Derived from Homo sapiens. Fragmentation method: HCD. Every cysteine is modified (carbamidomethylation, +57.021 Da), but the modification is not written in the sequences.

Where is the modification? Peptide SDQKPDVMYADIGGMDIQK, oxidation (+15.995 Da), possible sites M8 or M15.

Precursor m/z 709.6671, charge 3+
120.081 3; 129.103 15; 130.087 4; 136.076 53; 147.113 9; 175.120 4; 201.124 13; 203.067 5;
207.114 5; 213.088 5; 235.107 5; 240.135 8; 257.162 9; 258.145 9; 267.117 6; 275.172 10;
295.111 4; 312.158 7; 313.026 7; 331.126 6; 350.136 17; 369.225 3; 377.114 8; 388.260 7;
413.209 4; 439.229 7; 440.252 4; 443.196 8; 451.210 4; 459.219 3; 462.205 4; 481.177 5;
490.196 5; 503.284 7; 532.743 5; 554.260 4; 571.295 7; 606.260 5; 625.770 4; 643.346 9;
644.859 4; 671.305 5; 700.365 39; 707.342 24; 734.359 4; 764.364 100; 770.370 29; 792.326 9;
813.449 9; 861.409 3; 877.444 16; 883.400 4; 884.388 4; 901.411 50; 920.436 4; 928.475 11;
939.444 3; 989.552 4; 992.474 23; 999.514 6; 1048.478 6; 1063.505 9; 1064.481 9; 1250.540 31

Modified at M15: SDQKPDVMYADIGGM[+15.9949]DIQK. A fit to y7 at 764.364, b8 at 901.411 and b11 at 1250.540 is obtained with M15 and not with M8.

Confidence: very strong, 99%
What each peak is: 129.103 -> y1-H2O, 130.087 -> y1-NH3, 136.076 -> imm Y, 147.113 -> y1, 203.067 -> b2, 207.114 -> int(YA-CO), 213.088 -> int(PD), 235.107 -> int(YA), 257.162 -> y2-H2O, 258.145 -> y2-NH3, 267.117 -> int(MY-CO), 275.172 -> y2, 295.111 -> int(MY), 312.158 -> int(PDV), 331.126 -> b3, 350.136 -> int(YAD), 377.114 -> int(GGM[+15.9949]D), 388.260 -> y3, 439.229 -> y8 2+, 440.252 -> int(KPDV), 443.196 -> int(PDVM), 451.210 -> b8 2+, 459.219 -> b4, 481.177 -> int(MYAD), 503.284 -> y4, 532.743 -> b9 2+, 606.260 -> int(PDVMY), 625.770 -> b11 2+, 643.346 -> y6-CH4SO, 671.305 -> b6, 700.365 -> y7-CH4SO, 707.342 -> y6, 764.364 -> y7, 770.370 -> b7, 813.449 -> y8-CH4SO, 877.444 -> y8, 883.400 -> b8-H2O, 884.388 -> b8-NH3, 901.411 -> b8, 928.475 -> y9-CH4SO, 992.474 -> y9, 999.514 -> y10-CH4SO, 1063.505 -> y10, 1064.481 -> b9, 1250.540 -> b11